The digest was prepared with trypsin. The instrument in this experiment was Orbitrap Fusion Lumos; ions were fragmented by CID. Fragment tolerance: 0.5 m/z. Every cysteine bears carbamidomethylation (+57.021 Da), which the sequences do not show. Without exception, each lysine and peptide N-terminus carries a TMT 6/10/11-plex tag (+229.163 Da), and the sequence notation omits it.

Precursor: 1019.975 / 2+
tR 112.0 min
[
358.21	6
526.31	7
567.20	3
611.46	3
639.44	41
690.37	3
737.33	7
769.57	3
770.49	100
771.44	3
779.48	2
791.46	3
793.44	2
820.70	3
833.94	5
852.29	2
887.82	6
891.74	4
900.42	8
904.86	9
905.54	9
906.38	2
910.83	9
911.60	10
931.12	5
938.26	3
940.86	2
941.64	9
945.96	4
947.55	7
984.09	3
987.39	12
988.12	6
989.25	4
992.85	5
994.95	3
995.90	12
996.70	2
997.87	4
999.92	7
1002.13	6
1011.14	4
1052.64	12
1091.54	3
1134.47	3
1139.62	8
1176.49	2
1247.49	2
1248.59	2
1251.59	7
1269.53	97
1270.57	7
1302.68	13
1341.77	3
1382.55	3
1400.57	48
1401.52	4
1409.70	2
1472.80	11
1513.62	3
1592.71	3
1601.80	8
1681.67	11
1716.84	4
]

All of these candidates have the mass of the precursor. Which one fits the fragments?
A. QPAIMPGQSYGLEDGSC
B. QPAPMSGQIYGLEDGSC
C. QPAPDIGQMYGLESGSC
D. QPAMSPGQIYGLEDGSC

A (QPAIMPGQSYGLEDGSC). For the b and y ions, the match counts are 18 for A, 12 for B, 5 for C and 13 for D.

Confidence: 0.99
What each peak is: y5 (567.20); y7 (737.33); y8 (900.42); y9 (987.39); y12 (1269.53); y13 (1400.57); y14 (1513.62); y16 (1681.67); b1 (358.21); b3 (526.31); b4 (639.44); b5 (770.49); b8 (1052.64); b9 (1139.62); b10 (1302.68); b12 (1472.80); b13 (1601.80); b14 (1716.84); y12-H2O (1251.59); y13-H2O (1382.55); b11-H2O (1341.77); a4 (611.46); precursor-H2O++ (1011.14); b5 iso1 (771.44); y12 iso1 (1270.57); y13 iso1 (1401.52)